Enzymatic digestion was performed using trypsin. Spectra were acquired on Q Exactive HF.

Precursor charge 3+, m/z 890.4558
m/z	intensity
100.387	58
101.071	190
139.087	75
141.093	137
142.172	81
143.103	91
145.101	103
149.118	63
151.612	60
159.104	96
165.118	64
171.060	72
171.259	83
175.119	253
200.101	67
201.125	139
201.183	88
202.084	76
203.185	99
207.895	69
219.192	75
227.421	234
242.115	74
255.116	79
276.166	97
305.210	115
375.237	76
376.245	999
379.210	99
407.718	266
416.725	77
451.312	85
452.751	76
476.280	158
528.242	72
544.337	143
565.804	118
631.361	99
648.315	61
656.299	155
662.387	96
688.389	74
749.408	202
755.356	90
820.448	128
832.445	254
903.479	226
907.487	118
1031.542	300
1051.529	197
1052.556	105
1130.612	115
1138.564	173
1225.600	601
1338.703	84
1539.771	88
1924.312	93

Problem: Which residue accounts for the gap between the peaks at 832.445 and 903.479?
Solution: gap=71.034; residue=alanine (A); residue mass=71.037

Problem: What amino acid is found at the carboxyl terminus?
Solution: R = arginine.

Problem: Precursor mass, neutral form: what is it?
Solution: (m/z − 1.00728) × 3 = 2668.346 Da.

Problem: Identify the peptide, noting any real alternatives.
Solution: [iTRAQ8plex]-APASGSGAQVGGSISSGSSASSVTVTR
Confidence: very high
Competing matches: none

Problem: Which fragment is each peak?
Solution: immonium Q = 101.071; y(1) = 175.119; int(AQ) = 200.101; int(SI) = 201.125; int(GSG) = 202.084; y(2) = 276.166; intact tag = 305.210; y(3) = 375.237; b(1) = 376.245; y(4) = 476.280; b(3) = 544.337; b(4) = 631.361; y(6) = 662.387; b(5) = 688.389; y(7) = 749.408; y(8) = 820.448; b(7) = 832.445; b(8) = 903.479; y(9) = 907.487; b(9) = 1031.542; y(11) = 1051.529; b(10) = 1130.612; y(12) = 1138.564; y(13) = 1225.600; y(14) = 1338.703; y(17) = 1539.771

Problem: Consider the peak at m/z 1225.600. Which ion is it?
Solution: Peak at m/z 1225.600, assigned y(13): the last 13 residues (SSGSSASSVTVTR), charge 1+.

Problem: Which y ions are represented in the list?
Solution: y1, y2, y3, y4, y6, y7, y8, y9, y11, y12, y13, y14 and y17.

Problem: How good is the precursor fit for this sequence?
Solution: Error in ppm: -4.3 (calculated m/z 890.4596).

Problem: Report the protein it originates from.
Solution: Prelamin-A/C (A0A8C2NHG0), residues 599 to 625; the same sequence is also encoded elsewhere (other genes: 4).